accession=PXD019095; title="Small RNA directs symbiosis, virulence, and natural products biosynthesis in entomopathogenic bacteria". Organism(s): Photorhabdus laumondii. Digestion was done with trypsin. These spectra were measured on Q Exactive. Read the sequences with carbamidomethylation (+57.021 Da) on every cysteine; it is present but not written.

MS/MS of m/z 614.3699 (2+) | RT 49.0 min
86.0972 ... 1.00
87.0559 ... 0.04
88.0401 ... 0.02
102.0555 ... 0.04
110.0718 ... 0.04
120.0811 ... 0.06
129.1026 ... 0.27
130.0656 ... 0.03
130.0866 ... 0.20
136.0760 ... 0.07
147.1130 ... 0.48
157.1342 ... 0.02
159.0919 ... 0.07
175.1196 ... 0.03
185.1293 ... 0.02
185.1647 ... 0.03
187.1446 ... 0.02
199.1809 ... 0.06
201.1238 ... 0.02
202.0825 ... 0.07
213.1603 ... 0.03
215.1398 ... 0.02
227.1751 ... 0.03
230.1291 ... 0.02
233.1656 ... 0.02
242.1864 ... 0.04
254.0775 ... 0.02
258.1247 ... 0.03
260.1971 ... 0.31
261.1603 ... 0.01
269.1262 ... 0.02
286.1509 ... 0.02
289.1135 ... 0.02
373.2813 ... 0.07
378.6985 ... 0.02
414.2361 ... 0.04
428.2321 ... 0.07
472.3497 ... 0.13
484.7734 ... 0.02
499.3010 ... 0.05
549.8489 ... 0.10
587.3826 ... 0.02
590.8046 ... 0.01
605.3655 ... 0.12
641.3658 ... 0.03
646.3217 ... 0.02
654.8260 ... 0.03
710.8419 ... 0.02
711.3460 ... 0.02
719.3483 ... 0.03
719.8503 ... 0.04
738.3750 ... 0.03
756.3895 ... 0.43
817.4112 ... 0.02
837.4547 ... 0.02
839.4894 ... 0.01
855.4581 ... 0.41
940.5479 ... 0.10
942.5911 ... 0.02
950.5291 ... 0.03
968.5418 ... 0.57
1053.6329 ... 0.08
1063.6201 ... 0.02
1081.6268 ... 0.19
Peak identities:
147.11 y1
260.20 y2
373.28 y3
472.35 y4
587.38 y5
942.59 y8
549.85 y9++
286.15 b2
641.37 b5
756.39 b6
378.70 b6++
855.46 b7
428.23 b7++
968.54 b8
484.77 b8++
1081.63 b9
129.10 y1-H2O
130.09 y1-NH3
242.19 y2-H2O
269.13 b2-NH3
738.38 b6-H2O
837.45 b7-H2O
950.53 b8-H2O
1063.62 b9-H2O
102.06 a1
940.55 a8
1053.63 a9
605.37 precursor-H2O++
185.16 VL-CO internal
199.18 LL-CO internal
213.16 VL internal
227.18 LL internal
86.10 immonium L/I
88.04 immonium D
Sequence: ERELLDVLIK
Confidence in the match: almost certain
Calculated monoisotopic mass: 1226.7234 Da | Matched intensity: 85% | Bonds covered: 7 of 9 | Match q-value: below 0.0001 | Protein match: Bifunctional chorismate mutase/prephenate dehydratase (pheA, A0A6L9JQ60) | Protein's organism: Photorhabdus laumondii